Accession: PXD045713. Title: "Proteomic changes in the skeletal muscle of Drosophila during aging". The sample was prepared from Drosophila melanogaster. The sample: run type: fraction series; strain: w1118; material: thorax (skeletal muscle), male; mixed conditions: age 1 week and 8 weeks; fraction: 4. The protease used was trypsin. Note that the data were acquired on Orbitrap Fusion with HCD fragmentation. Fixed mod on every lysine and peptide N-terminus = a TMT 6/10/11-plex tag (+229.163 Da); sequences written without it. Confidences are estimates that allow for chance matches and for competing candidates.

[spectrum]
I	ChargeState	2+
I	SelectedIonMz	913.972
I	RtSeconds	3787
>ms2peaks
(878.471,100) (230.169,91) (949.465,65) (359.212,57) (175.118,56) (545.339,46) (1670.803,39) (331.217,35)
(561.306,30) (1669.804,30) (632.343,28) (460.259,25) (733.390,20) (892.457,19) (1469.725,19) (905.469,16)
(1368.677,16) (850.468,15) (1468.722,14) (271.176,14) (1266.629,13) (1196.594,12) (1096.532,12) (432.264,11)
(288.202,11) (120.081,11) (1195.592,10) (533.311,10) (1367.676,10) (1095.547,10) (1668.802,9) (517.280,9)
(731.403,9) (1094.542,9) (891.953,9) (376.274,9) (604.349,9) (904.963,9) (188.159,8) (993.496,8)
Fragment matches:
175.12: y1
288.20: y2
545.34: y5
731.40: y7
878.47: y8
993.50: y9
1094.54: y10
1195.59: y11
1266.63: y12
1367.68: y13
1468.72: y14
359.21: b1
460.26: b2
561.31: b3
632.34: b4
733.39: b5
949.47: b7
1096.53: b8
271.18: y2-NH3
331.22: a1
432.26: a2
533.31: a3
604.35: a4
904.96: p-H2O^2
120.08: immonium F
230.17: cleaved tag
905.47: p-H2O^2 isotope
1095.55: y10 isotope
1196.59: y11 isotope
1368.68: y13 isotope
1469.73: y14 isotope
Peptide: ETTATTDFGEGSLLR
Probability correct: 0.99
Also possible: none close
Modifications: only the fixed ones
Calculated monoisotopic mass: 1825.9261 Da
Cleavages seen: 11 of 14
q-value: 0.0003
Protein's organism: Drosophila melanogaster
Precursor neutral mass: 1825.929 Da